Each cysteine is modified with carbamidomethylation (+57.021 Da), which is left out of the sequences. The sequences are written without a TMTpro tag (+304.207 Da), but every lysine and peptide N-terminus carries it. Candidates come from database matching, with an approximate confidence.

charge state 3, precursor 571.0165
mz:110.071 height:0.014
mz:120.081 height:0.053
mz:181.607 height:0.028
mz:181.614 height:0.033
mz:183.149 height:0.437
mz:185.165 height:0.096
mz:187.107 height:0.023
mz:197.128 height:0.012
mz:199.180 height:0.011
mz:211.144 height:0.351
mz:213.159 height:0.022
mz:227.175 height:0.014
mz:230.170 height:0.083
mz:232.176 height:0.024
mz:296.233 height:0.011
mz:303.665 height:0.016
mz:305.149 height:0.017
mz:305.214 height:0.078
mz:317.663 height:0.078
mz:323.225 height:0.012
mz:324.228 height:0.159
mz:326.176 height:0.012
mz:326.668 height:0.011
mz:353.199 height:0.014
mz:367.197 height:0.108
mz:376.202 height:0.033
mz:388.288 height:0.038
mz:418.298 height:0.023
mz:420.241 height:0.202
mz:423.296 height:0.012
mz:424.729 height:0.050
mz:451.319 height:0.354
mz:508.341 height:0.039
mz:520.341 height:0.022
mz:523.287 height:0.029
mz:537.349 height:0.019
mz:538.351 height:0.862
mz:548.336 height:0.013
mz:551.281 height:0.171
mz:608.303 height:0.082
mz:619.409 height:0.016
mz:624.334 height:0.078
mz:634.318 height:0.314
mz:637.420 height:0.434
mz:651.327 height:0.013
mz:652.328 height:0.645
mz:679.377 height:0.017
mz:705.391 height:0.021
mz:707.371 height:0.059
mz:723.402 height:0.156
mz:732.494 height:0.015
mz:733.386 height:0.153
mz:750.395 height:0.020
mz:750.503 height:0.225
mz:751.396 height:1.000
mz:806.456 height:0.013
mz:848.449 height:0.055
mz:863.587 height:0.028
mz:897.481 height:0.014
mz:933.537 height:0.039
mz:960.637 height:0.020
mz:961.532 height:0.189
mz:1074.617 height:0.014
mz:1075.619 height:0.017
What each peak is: 183.149 PI-CO internal, 185.165 LV-CO internal, 187.107 VS internal, 197.128 VP internal, 199.180 IL-CO internal, 211.144 PI internal, 213.159 LV internal, 227.175 IL internal, 305.214 tag ion, 324.228 PIL internal, 420.241 b1+, 423.296 y5-H2O++, 451.319 y1+, 520.341 y2-H2O+, 523.287 a2+, 538.351 y2+, 551.281 b2+, 619.409 y3-H2O+, 624.334 a3+, 634.318 b3-H2O+, 637.420 y3+, 652.328 b3+, 723.402 a4+, 732.494 y4-H2O+, 733.386 b4-H2O+, 750.503 y4+, 751.396 b4+, 848.449 b5+, 863.587 y5+, 933.537 a6+, 960.637 y6+, 961.532 b6+, 1074.617 b7+, 1075.619 b7+ M+1
Rank 1: DMTVPILVSK, probability 99%
PTMs: only the fixed ones
Formula: C65[13C]14H137N13[15N]4O21S
Monoisotopic mass: 1710.0247 Da
Error: +1.7 ppm
Matched intensity: 87%
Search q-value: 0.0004
Species: Homo sapiens
Measured neutral mass: 1710.028 Da
Order not shown by the fragments: none

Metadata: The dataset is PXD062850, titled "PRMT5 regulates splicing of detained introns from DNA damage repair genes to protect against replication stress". Species sampled: Homo sapiens. The sample: material: Merkel cell carcinoma cells. Proteolysis was carried out with trypsin. Spectra were recorded on Orbitrap Eclipse using HCD fragmentation.